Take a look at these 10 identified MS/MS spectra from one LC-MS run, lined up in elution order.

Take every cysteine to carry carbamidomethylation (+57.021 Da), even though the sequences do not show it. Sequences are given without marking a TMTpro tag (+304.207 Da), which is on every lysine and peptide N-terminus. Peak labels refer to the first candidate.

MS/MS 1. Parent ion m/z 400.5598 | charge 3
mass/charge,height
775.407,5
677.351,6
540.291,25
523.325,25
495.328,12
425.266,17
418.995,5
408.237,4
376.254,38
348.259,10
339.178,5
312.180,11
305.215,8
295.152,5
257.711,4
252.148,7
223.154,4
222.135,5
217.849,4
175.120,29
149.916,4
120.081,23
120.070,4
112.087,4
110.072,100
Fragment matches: y1 +R (175.120) | y2 +H (312.180) | y3 +L (425.266) | y4 +D (540.291) | y5 +H (677.351) | y5^2+ (339.178) | b1 +A (376.254) | b2 +F (523.325) | b4 +HD (775.407) | y2-NH3 (295.152) | y3-NH3 (408.237) | a1 (348.259) | a2 (495.328) | imm H (110.072) | imm R-NH3 (112.087) | imm F (120.081) | tag ion (305.215)
Peptide call: AFHDLHR [secure]
Organism: Mus musculus
Measured neutral mass: 1198.658 Da

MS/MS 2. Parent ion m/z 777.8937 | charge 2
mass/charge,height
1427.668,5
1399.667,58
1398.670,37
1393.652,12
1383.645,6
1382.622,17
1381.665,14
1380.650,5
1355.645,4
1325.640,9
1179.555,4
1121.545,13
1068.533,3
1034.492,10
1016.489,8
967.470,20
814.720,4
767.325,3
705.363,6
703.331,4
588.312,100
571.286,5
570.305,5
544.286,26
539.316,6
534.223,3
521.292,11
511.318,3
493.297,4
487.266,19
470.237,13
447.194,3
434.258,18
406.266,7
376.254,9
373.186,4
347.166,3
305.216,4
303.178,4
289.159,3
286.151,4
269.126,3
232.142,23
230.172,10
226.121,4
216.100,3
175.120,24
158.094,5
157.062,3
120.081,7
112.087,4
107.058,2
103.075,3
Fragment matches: y1 +R (175.120) | y2 +Q (303.178) | y4 +PS (487.266) | y5 +T (588.312) | y6 +D (703.331) | y9 +PSF (1034.492) | b1 +E (434.258) | b2 +S (521.292) | b4 +PS (705.363) | b6 +FD (967.470) | b7 +T (1068.533) | b10 +PSQ (1380.650) | y1-NH3 (158.094) | y2-NH3 (286.151) | y3-NH3 (373.186) | y4-NH3 (470.237) | y5-H2O (570.305) | y5-NH3 (571.286) | y9-H2O (1016.489) | a1 (406.266) | a2 (493.297) | int(SQ) (216.100) | imm R-NH3 (112.087) | imm F (120.081) | tag ion (305.216)
Peptide call: ESPSFDTPSQR [secure]
Organism: Mus musculus
Measured neutral mass: 1553.773 Da

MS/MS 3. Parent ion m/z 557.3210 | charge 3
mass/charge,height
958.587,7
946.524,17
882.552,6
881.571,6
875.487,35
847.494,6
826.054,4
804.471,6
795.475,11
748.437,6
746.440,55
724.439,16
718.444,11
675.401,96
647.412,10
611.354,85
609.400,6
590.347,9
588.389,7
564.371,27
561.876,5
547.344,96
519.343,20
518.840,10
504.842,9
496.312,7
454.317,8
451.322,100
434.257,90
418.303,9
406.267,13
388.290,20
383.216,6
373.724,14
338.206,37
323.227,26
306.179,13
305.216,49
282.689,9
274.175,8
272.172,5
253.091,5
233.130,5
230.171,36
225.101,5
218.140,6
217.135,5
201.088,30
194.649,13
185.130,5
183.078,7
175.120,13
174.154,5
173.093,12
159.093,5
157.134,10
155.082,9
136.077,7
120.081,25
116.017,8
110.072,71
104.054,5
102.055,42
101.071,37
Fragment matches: y1 +K (451.322) | y2 +C (611.354) | y2^2+ (306.179) | y3 +L (724.439) | y4 +A (795.475) | b1 +E (434.257) | b2 +L (547.344) | b3 +Q (675.401) | b4 +A (746.440) | b5 +E (875.487) | b6 +A (946.524) | a1 (406.267) | a2 (519.343) | a3 (647.412) | a4 (718.444) | a5 (847.494) | int(AL-CO) (157.134) | int(AE-CO) (173.093) | int(AE-H2O) (183.078) | int(AL) (185.130) | int(AE) (201.088) | imm Q (101.071) | imm E (102.055) | tag ion (305.216)
Peptide call: ELQAEALCK [secure]
Organism: Mus musculus
Measured neutral mass: 1668.941 Da

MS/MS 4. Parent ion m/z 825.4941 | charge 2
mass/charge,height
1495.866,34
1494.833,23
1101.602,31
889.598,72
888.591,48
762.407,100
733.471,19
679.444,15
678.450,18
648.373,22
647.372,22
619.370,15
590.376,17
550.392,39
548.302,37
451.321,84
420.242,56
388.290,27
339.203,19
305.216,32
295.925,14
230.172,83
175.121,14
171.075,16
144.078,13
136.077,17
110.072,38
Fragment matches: y1 +K (451.321) | y2 +V (550.392) | y3 +Q (678.450) | y5 +PL (888.591) | b1 +D (420.242) | b2 +Q (548.302) | b3 +V (647.372) | b4 +D (762.407) | a3 (619.370) | int(PLQ) (339.203) | tag ion (305.216)
Peptide call: DQVDPLQVK [secure]
Organism: Mus musculus
Measured neutral mass: 1648.974 Da

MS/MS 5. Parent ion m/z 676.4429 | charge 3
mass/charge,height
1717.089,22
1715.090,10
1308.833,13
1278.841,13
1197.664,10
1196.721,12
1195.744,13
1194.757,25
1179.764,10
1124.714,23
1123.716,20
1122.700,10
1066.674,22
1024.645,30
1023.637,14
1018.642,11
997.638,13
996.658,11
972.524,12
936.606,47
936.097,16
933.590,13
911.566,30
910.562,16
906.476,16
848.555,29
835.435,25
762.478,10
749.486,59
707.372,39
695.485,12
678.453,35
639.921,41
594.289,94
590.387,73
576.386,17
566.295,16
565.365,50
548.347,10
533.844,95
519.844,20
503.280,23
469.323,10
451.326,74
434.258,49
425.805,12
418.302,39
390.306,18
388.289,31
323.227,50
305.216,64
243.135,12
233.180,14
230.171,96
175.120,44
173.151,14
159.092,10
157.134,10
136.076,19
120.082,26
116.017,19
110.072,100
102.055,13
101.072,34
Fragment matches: y1 +K (451.326) | y2 +N (565.365) | y3 +L (678.453) | y4 +A (749.486) | y5 +V (848.555) | b1 +L (418.302) | b2^2+ +K (425.805) | b3^2+ +S (469.323) | b4 +E (1066.674) | b4^2+ (533.844) | b5 +I (1179.764) | b5^2+ (590.387) | b6 +V (1278.841) | b6^2+ (639.921) | a1 (390.306) | imm E (102.055) | tag ion (305.216)
Peptide call: LKSEIVALNK [secure]
Organism: Mus musculus
Measured neutral mass: 2026.307 Da

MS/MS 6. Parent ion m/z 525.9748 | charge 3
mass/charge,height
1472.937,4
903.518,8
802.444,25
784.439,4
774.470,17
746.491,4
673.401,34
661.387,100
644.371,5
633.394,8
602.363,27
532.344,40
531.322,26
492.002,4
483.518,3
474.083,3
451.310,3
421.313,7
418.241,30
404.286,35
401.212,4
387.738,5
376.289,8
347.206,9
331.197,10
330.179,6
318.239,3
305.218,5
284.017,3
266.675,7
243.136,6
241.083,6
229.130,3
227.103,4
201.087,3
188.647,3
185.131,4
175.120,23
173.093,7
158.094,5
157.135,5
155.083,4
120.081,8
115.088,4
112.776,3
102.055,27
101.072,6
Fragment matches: y1 +R (175.120) | y3 +TA (347.206) | y4 +A (418.241) | y5 +L (531.322) | y6 +A (602.363) | y7 +A (673.401) | y8 +E (802.444) | b1 +V (404.286) | b2 +Q (532.344) | b3 +E (661.387) | b4 +L (774.470) | b5 +E (903.518) | y1-NH3 (158.094) | y2-NH3 (229.130) | y3-NH3 (330.179) | y4-NH3 (401.212) | y8-H2O (784.439) | a1 (376.289) | a3 (633.394) | int(AT-H2O) (155.083) | int(AL-CO) (157.135) | int(AT) (173.093) | int(AL) (185.131) | int(EA) (201.087) | int(EL) (243.136) | imm Q (101.072) | imm E (102.055) | tag ion (305.218)
Peptide call: VQELEAALATAR [secure]
Organism: Mus musculus
Measured neutral mass: 1574.903 Da

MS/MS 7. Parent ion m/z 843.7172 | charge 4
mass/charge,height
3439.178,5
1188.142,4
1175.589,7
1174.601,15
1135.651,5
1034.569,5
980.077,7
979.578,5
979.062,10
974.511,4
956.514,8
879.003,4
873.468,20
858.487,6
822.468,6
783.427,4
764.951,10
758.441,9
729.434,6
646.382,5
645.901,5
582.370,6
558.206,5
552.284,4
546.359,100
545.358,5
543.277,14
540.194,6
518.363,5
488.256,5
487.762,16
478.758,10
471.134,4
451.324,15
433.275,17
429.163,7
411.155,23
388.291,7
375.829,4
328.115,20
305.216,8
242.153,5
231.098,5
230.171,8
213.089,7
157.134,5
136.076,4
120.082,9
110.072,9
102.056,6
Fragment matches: y1 +K (451.324) | y2 +M (582.370) | y3 +F (729.434) | y4 +E (858.487) | y5^2+ +K (645.901) | y7^2+ +TH (764.951) | y8^2+ +D (822.468) | y9^2+ +I (879.003) | y11^2+ +SL (979.062) | b2 +GA (433.275) | b3 +L (546.359) | b5 +PD (758.441) | b6 +D (873.468) | b7 +T (974.511) | b9 +EA (1174.601) | y12-NH3^2+ (1034.569) | b7-H2O (956.514) | a3 (518.363) | int(PD) (213.089) | int(TE) (231.098) | int(LQ) (242.153) | int(PDD) (328.115) | int(PDDT) (429.163) | int(PDDTE) (558.206) | imm E (102.056) | imm H (110.072) | imm F (120.082) | tag ion (305.216)
Peptide call: GALPDDTEALQSLIDTHKEFMK [secure]
Organism: Mus musculus
Measured neutral mass: 3370.840 Da

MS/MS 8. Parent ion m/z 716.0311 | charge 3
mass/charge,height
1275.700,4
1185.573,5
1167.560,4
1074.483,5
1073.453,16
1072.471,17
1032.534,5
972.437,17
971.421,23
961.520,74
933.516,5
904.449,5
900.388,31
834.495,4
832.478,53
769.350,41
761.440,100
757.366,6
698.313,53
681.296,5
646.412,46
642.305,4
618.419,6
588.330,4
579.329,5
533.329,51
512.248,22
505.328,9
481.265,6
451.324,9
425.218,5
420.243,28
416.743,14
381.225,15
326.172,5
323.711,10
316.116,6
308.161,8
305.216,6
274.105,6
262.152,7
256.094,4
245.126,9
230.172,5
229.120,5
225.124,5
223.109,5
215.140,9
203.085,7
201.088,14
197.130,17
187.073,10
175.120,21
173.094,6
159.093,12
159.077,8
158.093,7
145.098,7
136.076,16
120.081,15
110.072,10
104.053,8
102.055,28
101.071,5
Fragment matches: y1 +R (175.120) | y2 +S (262.152) | y3 +Y (425.218) | y4 +S (512.248) | y6 +GE (698.313) | y7 +A (769.350) | y8 +M (900.388) | y9 +A (971.421) | y10 +T (1072.471) | b1 +D (420.243) | b2 +L (533.329) | b3 +L (646.412) | b4 +D (761.440) | b5 +A (832.478) | b6 +E (961.520) | y1-NH3 (158.093) | y2-NH3 (245.126) | y11-H2O (1167.560) | a2 (505.328) | a3 (618.419) | int(TA-CO) (145.098) | int(DA-CO) (159.077) | int(TA) (173.094) | int(DA) (187.073) | int(LT-H2O) (197.130) | int(AE) (201.088) | int(AM) (203.085) | int(LT) (215.140) | int(LD) (229.120) | int(GES-H2O) (256.094) | int(GES) (274.105) | int(DAE) (316.116) | imm E (102.055) | imm M (104.053) | imm Y (136.076) | tag ion (305.216)
Peptide call: DLLDAELTAMAGESYSR [secure]
Organism: Mus musculus
Measured neutral mass: 2145.071 Da

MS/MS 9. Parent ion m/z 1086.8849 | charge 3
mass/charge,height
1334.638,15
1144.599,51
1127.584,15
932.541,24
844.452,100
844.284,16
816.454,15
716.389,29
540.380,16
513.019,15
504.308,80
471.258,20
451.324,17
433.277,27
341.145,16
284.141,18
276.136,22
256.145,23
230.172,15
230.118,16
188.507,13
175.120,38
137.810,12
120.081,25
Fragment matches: y1 +R (175.120) | y9 (1144.599) | b1 +Q (433.277) | b2 +A (504.308) | b4 +PD (716.389) | b5 +Q (844.452) | b7 +PW (1127.584) | a5 (816.454) | int(PW-CO) (256.145) | int(FQ) (276.136) | int(PW) (284.141) | int(PDQ) (341.145) | imm F (120.081)
Peptide call: QAPDQPWVFQCNPLEPDIFFVNHR [probable]
Organism: Mus musculus
Measured neutral mass: 3257.633 Da

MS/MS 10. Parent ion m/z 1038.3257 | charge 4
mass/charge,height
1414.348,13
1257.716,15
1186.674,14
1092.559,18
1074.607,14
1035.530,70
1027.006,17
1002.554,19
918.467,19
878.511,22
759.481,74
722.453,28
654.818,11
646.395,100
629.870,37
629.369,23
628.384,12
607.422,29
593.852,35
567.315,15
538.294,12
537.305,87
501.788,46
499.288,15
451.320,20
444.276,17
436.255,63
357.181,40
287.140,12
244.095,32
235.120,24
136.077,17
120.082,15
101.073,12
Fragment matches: y1 +K (451.320) | y2 +R (607.422) | y3 +D (722.453) | y13^2+ (918.467) | y15^2+ +PH (1035.530) | b1 +M (436.255) | b3 +PI (646.395) | b4 +I (759.481) | b6 +QD (1002.554) | b8 +AL (1186.674) | b9 +A (1257.716) | y15-NH3^2+ (1027.006) | b3-H2O (628.384) | int(PH) (235.120) | int(QD) (244.095) | int(IQD) (357.181) | int(PIIQD) (567.315)
Peptide call: MPIIQDALAVLTNAVIIPHSGWENSPLQDDRK [probable]
Organism: Mus musculus
Measured neutral mass: 4149.274 Da

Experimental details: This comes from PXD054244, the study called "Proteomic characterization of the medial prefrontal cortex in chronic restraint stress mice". In terms of species, the sample is from Mus musculus. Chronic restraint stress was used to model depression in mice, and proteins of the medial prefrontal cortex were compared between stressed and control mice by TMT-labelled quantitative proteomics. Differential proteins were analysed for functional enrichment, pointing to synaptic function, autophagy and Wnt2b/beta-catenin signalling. Recorded for this sample: material: medial prefrontal cortex. Digestion was done with trypsin. The instrument used was Orbitrap Fusion Lumos.